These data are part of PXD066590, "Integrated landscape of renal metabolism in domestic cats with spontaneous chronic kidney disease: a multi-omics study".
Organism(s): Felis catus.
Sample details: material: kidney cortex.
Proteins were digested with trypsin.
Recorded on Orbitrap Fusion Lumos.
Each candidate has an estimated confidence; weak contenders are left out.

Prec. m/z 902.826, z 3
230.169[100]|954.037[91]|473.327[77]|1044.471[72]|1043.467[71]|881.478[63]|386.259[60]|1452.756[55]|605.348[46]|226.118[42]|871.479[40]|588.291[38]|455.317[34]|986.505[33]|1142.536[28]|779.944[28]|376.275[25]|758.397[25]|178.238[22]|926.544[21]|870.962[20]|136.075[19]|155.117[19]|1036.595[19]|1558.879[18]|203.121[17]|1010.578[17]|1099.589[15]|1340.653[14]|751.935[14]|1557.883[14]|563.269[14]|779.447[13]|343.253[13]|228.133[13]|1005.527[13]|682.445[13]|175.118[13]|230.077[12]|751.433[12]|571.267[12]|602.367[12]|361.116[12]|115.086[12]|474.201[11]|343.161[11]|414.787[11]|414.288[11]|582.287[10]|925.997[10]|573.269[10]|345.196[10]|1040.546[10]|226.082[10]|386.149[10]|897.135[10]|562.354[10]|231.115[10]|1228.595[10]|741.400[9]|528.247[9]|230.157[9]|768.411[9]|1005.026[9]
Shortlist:
  VMDNLNLPK(tmt)PQQIDIAVPANMR (almost certain, 99%)
Molecular formula: C115[13C]4H201N32[15N]O34S2 | Calculated mass: 2705.4560 Da | Organism: Felis catus | Neutral mass: 2705.456 Da | Order not shown by the fragments: V1-M2, D3-L5, N6-L7, P8-K9, P10-Q12, A16-V17, P18-M21
Fragment assignments: 175.12: y1; 588.29: y5; 758.40: y7; 871.48: y8; 986.51: y9; 1099.59: y10; 1452.76: y13; 954.04: y15^2; 231.12: b2; 573.27: b5; 571.27: y5-NH3; 203.12: a2; 343.16: int(DNL); 361.12: int(MDN); 474.20: int(MDNL); 582.29: int(PQQID); 682.45: int(NLPK(tmt)); 230.17: cleaved tag